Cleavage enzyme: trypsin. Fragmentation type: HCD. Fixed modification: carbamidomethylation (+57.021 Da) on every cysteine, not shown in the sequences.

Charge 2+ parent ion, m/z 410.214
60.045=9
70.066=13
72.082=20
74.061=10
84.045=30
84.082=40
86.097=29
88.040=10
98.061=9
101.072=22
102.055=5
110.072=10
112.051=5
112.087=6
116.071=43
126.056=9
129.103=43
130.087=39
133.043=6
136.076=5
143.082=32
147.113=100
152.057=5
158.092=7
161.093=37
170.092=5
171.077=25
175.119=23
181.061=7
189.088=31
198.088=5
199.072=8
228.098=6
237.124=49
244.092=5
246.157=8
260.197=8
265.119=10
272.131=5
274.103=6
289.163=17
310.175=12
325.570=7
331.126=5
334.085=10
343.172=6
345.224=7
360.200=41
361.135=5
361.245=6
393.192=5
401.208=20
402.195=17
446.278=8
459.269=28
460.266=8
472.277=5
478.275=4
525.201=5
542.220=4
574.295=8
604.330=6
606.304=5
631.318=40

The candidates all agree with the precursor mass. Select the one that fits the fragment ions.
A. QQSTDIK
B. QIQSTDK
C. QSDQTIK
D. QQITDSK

QSDQTIK, listed as C.

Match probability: 0.99
Labelled peaks:
y1: 147.11
y2: 260.20
y3: 361.25
y5: 604.33
b3: 331.13
y1-H2O: 129.10
y1-NH3: 130.09
y4-NH3: 472.28
b2-H2O: 198.09
b2-NH3: 199.07
b5-H2O: 542.22
a1: 101.07
precursor-H2O^2+: 401.21
imm. S: 60.05
imm. T: 74.06
imm. Q-NH3: 84.05
imm. K-NH3: 84.08
imm. L/I: 86.10
imm. D: 88.04